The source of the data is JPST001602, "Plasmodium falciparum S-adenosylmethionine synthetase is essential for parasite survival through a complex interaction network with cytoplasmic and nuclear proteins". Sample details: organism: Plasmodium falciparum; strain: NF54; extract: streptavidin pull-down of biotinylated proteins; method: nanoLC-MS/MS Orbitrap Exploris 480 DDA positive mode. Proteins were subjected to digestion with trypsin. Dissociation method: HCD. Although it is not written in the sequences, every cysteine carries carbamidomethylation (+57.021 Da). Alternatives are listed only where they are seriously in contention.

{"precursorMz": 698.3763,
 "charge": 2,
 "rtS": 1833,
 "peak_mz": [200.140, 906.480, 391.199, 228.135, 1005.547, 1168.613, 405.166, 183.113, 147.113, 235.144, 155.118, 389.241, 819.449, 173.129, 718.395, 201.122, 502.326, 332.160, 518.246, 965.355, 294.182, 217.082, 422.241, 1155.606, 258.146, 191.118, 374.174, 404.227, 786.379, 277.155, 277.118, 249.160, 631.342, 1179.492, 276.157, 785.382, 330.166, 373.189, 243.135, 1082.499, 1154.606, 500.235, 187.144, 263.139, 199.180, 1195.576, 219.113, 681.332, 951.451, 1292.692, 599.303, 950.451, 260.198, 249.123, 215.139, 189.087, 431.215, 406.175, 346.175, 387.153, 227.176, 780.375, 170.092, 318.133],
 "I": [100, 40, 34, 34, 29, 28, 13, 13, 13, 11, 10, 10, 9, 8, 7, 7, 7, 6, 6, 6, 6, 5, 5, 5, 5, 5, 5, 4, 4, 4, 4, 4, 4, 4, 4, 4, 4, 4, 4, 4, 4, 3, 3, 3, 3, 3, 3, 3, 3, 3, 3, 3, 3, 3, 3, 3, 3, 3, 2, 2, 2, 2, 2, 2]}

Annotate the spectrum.
147.113  y1
276.157  y2
389.241  y3
502.326  y4
718.395  y6
819.449  y7
906.480  y8
1005.547  y9
1168.613  y10
228.135  b2
391.199  b3
258.146  y2-H2O
373.189  b3-H2O
374.174  b3-NH3
200.140  a2
189.087  int(ST)
199.180  int(IL-CO)
215.139  int(EI-CO)
217.082  int(SE)
227.176  int(IL)
235.144  int(YV-CO)
243.135  int(EI)
249.160  int(LY-CO)
263.139  int(YV)
277.155  int(LY)
318.133  int(TSE)
330.166  int(SEI)
405.166  int(STSE)
431.215  int(TSEI)

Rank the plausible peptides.
NLYVSTSEILEK - 99%

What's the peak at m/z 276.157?
m/z 276.157 is labelled y2, which refers to the last 2 residues (EK), charge 1+.

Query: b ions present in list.
b2 and b3.

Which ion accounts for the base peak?
m/z 200.140 represents a2, namely the first 2 residues (NL), charge 1+, minus CO.

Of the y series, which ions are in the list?
y1, y2, y3, y4, y6, y7, y8, y9 and y10.